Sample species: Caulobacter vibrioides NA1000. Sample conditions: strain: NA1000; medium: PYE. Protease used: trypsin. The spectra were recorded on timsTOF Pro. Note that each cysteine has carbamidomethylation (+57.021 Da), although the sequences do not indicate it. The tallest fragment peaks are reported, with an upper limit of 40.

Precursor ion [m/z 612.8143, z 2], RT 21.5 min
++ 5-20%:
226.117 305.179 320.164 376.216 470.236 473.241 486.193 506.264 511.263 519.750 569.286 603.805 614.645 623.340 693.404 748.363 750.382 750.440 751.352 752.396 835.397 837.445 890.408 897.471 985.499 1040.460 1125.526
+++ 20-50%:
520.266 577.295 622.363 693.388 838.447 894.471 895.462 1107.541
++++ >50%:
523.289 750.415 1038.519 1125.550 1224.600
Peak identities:
y3 +TGK 305.179
y4 +A 376.216
y5 +F 523.289
y6 +V 622.363
y7 +A 693.388
y8 +G 750.415
y9 +S 837.445
y10 +G 894.471
y12 +GS 1038.519
y13 +S 1125.550
y5-NH3 506.264
y13-H2O 1107.541
b3-H2O 226.117
parent-H2O^2 603.805
Possible identities:
* VSGSGSGAVFATGK, confident
Mods: none
Calculated monoisotopic mass: 1223.6146 Da
Share of listed intensity explained: 58%
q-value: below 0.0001
Protein: Pectin lyase-related protein (CCNA_03521, A0A0H3CDA9)
Protein positions: 231-244
Protein's organism: Caulobacter vibrioides
Measured neutral mass: 1223.614 Da
Cleavage: one end was not made by the enzyme
Order taken from the database: G3-S4, T12-K14